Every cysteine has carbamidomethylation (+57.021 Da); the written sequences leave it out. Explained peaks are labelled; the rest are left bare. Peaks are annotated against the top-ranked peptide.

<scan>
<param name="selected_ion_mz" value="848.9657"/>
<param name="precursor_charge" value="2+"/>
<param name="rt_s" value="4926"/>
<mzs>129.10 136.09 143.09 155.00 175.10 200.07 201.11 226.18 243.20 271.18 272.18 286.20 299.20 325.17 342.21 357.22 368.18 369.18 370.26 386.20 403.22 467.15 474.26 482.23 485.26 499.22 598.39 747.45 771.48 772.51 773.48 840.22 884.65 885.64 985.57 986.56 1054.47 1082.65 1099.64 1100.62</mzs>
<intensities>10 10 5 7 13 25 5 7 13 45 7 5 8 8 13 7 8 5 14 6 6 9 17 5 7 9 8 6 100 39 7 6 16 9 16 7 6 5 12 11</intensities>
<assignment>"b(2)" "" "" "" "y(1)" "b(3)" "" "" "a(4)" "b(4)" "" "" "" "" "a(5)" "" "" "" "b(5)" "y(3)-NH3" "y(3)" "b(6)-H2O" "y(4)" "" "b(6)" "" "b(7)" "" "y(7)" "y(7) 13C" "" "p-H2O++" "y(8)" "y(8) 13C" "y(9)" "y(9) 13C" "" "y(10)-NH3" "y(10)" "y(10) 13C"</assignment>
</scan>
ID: GAAAVDLNTIPTVALDR
P(correct): 0.99
Close rivals: nothing close
Formula: C73H125N21O25
Intensity explained: 78%
Cleavages seen: 12 of 16
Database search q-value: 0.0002
Observed mass: 1695.917 Da

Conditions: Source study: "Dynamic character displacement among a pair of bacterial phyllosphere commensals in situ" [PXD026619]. Organisms in this study: Rhizobium sp. Leaf68 and Sphingomonas sp. Leaf257. Protease: trypsin. These are HCD spectra acquired on Orbitrap Fusion. Expect fragment mass errors of up to 0.5 m/z.